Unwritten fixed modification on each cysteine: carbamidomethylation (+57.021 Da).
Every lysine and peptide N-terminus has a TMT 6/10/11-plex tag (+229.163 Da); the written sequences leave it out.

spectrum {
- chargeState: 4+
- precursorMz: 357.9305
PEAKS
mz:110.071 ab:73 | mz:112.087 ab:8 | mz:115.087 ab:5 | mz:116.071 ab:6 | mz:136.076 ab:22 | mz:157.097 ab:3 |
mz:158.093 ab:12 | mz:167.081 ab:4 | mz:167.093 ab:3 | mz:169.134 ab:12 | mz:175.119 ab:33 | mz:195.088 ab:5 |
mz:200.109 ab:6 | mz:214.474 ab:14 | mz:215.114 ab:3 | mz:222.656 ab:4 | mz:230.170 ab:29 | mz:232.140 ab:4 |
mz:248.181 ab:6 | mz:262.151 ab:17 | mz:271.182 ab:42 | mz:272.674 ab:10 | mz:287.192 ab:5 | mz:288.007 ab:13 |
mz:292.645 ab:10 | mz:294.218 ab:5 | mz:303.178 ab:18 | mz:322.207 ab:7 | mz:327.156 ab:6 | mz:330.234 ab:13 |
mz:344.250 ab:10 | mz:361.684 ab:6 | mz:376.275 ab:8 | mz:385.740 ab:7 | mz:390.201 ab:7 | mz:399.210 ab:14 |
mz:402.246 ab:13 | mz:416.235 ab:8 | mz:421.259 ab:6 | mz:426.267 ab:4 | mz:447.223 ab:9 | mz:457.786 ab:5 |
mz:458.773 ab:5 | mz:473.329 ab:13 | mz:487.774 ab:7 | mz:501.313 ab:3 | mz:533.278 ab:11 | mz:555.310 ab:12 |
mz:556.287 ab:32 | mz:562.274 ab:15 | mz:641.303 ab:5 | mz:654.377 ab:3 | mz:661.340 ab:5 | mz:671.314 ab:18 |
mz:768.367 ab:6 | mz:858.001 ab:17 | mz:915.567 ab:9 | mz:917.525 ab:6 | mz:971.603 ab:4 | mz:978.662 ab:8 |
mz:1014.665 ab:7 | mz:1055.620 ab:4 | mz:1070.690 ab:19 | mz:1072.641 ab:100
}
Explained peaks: y1 +R = 175.119 | y2 +S = 262.151 | y3 +H = 399.210 | y3++ = 200.109 | y4 +Y = 562.274 | y5 +V = 661.340 | b1 +C = 390.201 | b2 +G = 447.223 | b3++ +H = 292.645 | b4 +S = 671.314 | b5 +P = 768.367 | y1-NH3 = 158.093 | b4-H2O++ = 327.156 | a3 = 556.287 | Imm-H = 110.071 | Imm-R-NH3 = 112.087 | Imm-Y = 136.076 | whole tag = 230.170
First choice: CGHSPVYHSR
How sure: very high
Share of listed intensity explained: 40% | Bond coverage: 9 of 9

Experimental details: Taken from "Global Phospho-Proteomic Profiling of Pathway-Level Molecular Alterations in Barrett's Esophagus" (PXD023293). Sample from Homo sapiens. Sample conditions: material: esophageal biopsy; multiplexed: Barrett's esophagus, paired adjacent normal and non-Barrett's control biopsies. The peptides come from proteins digested with trypsin. Note that the instrument was Q Exactive HF-X. Peaks come from MaxQuant's processed lists, in which most multiply charged fragments are given as 1+.